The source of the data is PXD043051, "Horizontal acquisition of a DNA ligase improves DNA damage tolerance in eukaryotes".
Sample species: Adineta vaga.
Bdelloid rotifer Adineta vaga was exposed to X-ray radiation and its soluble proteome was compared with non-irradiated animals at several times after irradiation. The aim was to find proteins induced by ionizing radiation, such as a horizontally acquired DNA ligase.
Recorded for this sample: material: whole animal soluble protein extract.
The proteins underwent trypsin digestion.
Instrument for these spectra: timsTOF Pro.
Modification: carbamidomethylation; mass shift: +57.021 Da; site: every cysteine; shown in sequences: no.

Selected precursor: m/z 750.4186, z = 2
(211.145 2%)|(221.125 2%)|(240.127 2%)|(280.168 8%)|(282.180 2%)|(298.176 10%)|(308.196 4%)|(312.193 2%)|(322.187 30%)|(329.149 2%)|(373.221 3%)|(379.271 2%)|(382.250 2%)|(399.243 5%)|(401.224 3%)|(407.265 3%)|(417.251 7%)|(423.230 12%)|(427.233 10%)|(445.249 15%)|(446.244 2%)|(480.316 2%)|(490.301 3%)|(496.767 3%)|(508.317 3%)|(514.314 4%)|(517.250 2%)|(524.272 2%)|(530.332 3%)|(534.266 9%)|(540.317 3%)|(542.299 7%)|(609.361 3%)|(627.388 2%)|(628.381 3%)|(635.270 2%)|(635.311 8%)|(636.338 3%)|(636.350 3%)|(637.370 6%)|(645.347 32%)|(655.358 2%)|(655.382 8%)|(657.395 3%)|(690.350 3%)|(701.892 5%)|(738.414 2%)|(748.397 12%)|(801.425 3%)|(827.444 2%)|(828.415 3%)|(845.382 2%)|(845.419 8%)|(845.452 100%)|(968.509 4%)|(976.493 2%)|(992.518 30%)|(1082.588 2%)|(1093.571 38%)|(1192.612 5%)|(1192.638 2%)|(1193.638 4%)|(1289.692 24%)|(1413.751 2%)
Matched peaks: y2 at 322.187; y4 at 534.266; y5 at 635.311; y6 at 748.397; y7 at 845.452; y7^2 at 423.230; y8 at 992.518; y8^2 at 496.767; y9 at 1093.571; y10 at 1192.638; y11 at 1289.692; y11^2 at 645.347; y12^2 at 701.892; b2 at 211.145; b3 at 308.196; b4 at 407.265; b5 at 508.317; b6 at 655.382; y7-18 at 827.444; y7-17 at 828.415; y11-18^2 at 636.338; b5-18 at 490.301; b6-18 at 637.370; a4 at 379.271; a5 at 480.316; a6 at 627.388; internal PVT-18 at 280.168; internal PVT at 298.176; internal PIT at 312.193; internal PITPD at 524.272; internal PVTFP at 542.299
First choice: PLPVTFPITPDFR (confidence 99%)
Monoisotopic mass: 1498.8184 Da
Error: +2.8 ppm
Backbone bonds with an ion: 10 of 12
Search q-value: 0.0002
Stretches of unproven order: P10-D11, F12-R13